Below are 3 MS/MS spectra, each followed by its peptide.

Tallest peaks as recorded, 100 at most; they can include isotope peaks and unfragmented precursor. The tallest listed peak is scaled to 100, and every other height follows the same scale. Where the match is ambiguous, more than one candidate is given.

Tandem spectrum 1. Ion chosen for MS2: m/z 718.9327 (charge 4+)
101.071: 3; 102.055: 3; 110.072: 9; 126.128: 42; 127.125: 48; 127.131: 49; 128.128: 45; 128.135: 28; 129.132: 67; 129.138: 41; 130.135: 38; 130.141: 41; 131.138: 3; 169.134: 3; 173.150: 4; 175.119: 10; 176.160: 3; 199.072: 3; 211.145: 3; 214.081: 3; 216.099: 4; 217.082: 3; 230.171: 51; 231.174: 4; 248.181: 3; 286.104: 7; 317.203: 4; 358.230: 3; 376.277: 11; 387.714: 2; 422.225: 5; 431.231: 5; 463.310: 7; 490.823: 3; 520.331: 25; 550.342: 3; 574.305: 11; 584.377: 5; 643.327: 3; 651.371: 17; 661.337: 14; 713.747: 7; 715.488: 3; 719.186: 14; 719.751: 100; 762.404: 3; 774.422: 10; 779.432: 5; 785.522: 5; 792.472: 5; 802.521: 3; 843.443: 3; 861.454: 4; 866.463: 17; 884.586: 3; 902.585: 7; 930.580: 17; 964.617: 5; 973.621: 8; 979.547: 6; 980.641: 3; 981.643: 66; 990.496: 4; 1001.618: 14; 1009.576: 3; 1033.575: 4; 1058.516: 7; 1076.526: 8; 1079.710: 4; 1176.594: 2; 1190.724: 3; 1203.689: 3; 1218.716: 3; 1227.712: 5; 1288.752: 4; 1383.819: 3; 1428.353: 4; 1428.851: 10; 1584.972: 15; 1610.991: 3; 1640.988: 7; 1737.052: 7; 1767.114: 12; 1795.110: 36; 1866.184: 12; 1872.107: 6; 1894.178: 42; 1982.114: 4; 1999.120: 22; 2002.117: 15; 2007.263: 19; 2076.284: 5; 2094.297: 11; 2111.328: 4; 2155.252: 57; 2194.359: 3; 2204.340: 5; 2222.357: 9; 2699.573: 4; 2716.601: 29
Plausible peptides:
1. [TMT6plex]-QK[TMT6plex]SQAPEK[TMT6plex]PLVISQMGSK[TMT6plex] (confidence 99%)
Protein: RNA exonuclease 4 (REXO4, Q9GZR2) | Taxon: Homo sapiens | Observed mass: 2871.702 Da | Order taken from the database: P6-E7, P9-L10
What each peak is: 376.277 [y1]; 463.310 [y2]; 520.331 [y3]; 651.371 [y4]; 779.432 [y5]; 866.463 [y6]; 979.547 [y7]; 1288.752 [y10]; 1872.107 [y13]; 358.230 [b1]; 715.488 [b2]; 802.521 [b3]; 930.580 [b4]; 1001.618 [b5]; 1227.712 [b7]; 1584.972 [b8]; 1795.110 [b10]; 1894.178 [b11]; 2007.263 [b12]; 2094.297 [b13]; 2222.357 [b14]; 762.404 [y5-NH3]; 2076.284 [b13-H2O]; 2204.340 [b14-H2O]; 902.585 [a4]; 973.621 [a5]; 1767.114 [a10]; 1866.184 [a11]; 2194.359 [a14]; 101.071 [Q immonium]; 102.055 [E immonium]; 230.171 [tag ion]; 126.128 [reporter ion]; 127.125 [reporter ion]; 127.131 [reporter ion]; 128.128 [reporter ion]; 128.135 [reporter ion]; 129.132 [reporter ion]; 129.138 [reporter ion]; 130.135 [reporter ion]; 130.141 [reporter ion]; 131.138 [reporter ion]; 231.174 [tag ion isotope]

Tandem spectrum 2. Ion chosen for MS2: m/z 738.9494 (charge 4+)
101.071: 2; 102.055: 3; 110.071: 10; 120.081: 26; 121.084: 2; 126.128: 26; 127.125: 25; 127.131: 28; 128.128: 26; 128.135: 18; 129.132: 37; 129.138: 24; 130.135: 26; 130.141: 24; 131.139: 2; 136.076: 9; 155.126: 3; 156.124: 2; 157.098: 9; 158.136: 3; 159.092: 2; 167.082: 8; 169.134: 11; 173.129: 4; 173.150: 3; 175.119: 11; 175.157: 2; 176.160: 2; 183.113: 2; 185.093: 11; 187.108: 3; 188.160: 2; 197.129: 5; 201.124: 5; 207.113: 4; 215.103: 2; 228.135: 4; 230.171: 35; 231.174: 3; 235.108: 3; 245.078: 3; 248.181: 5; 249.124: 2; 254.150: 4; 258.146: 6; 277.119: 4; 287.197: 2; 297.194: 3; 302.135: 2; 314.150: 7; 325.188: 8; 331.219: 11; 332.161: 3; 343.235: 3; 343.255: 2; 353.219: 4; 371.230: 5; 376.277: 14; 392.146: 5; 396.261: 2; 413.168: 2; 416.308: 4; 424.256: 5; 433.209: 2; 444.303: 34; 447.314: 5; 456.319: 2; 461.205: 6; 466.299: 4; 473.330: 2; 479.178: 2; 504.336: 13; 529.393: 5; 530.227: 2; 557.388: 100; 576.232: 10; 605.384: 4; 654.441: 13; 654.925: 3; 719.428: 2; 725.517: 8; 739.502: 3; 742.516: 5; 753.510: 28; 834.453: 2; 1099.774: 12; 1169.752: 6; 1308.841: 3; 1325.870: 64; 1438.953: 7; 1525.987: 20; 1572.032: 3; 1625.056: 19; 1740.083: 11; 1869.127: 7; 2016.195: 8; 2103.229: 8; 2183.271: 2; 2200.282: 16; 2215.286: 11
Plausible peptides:
1. [TMT6plex]-TLLPVPSFEDVSIPEK[TMT6plex]PK[TMT6plex]LR (confidence 99%)
Protein: Large ribosomal subunit protein uL16m (MRPL16, Q9NX20) | Taxon: Homo sapiens | Observed mass: 2951.768 Da | Order taken from the database: P14-E15, P17-L19
What each peak is: 175.119 [y1]; 742.516 [y4]; 1099.774 [y5]; 1325.870 [y7]; 1438.953 [y8]; 1525.987 [y9]; 1625.056 [y10]; 1740.083 [y11]; 1869.127 [y12]; 2016.195 [y13]; 2103.229 [y14]; 2200.282 [y15]; 331.219 [b1]; 444.303 [b2]; 557.388 [b3]; 654.441 [b4]; 753.510 [b5]; 1308.841 [y7-NH3]; 654.925 [y7-NH3^2+]; 2183.271 [y15-NH3]; 416.308 [a2]; 529.393 [a3]; 725.517 [a5]; 157.098 [int PS-CO]; 167.082 [int PS-H2O]; 169.134 [int PV-CO]; 173.129 [int SI-CO]; 183.113 [int SI-H2O]; 185.093 [int PS]; 187.108 [int VS]; 197.129 [int PV]; 201.124 [int SI]; 207.113 [int SF-CO]; 215.103 [int DV]; 235.108 [int SF]; 245.078 [int ED]; 249.124 [int FE-CO]; 277.119 [int FE]; 302.135 [int DVS]; 314.150 [int PSF-H2O]; 332.161 [int PSF]; 392.146 [int FED]; 461.205 [int PSFE]; 479.178 [int SFED]; 576.232 [int PSFED]; 102.055 [E immonium]; 120.081 [F immonium]; 230.171 [tag ion]; 126.128 [reporter ion]; 127.125 [reporter ion]; 127.131 [reporter ion]; 128.128 [reporter ion]; 128.135 [reporter ion]; 129.132 [reporter ion]; 129.138 [reporter ion]; 130.135 [reporter ion]; 130.141 [reporter ion]; 131.139 [reporter ion]; 121.084 [F immonium isotope]; 231.174 [tag ion isotope]

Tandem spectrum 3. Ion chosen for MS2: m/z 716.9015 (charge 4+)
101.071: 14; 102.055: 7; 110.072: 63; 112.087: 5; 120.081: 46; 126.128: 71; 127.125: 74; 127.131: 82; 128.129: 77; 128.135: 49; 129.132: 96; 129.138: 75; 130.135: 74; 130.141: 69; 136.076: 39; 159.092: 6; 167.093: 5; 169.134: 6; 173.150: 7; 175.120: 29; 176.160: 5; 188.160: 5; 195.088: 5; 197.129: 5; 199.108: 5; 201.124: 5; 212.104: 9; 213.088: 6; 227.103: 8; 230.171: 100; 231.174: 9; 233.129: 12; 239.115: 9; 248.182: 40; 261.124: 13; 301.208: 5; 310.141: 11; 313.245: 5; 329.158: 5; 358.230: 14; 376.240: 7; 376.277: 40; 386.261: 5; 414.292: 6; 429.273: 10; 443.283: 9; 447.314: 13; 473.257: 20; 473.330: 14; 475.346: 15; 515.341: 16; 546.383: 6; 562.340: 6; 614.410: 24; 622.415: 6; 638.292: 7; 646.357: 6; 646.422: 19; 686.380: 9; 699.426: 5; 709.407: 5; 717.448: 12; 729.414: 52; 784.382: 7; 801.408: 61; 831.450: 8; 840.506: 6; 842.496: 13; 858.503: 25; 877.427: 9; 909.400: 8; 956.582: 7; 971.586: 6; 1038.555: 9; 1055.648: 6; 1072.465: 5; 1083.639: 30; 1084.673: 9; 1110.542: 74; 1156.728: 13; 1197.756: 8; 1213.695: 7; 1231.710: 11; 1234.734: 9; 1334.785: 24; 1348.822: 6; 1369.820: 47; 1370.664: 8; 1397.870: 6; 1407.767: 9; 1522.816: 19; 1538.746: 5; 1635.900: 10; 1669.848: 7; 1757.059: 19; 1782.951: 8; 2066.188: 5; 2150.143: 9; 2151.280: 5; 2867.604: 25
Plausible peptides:
1. [TMT6plex]-RVEDLLQFINSSETK[TMT6plex]PVSSTR (confidence 90%)
Protein: Protein FAM193A (FAM193A, P78312) | Taxon: Homo sapiens | Observed mass: 2863.577 Da | Order taken from the database: R1-D4, L6-Q7, F8-N10, S11-K15, P16-T20
What each peak is: 175.120 [y1]; 646.357 [y6]; 1407.767 [y11]; 729.414 [b4]; 842.496 [b5]; 1083.639 [b7]; 1055.648 [a7]; 101.071 [Q immonium]; 102.055 [E immonium]; 112.087 [R-NH3 immonium]; 120.081 [F immonium]; 230.171 [tag ion]; 126.128 [reporter ion]; 127.125 [reporter ion]; 127.131 [reporter ion]; 128.129 [reporter ion]; 128.135 [reporter ion]; 129.132 [reporter ion]; 129.138 [reporter ion]; 130.135 [reporter ion]; 130.141 [reporter ion]; 231.174 [tag ion isotope]

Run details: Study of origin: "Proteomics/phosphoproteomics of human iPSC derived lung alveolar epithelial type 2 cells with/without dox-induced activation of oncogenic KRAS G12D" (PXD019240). The sample originates from Homo sapiens. Digestion protease: trypsin. What were the spectra measured on? Q Exactive HF-X. Fragment m/z values are singly charged equivalents where a charge could be assigned, and as recorded otherwise.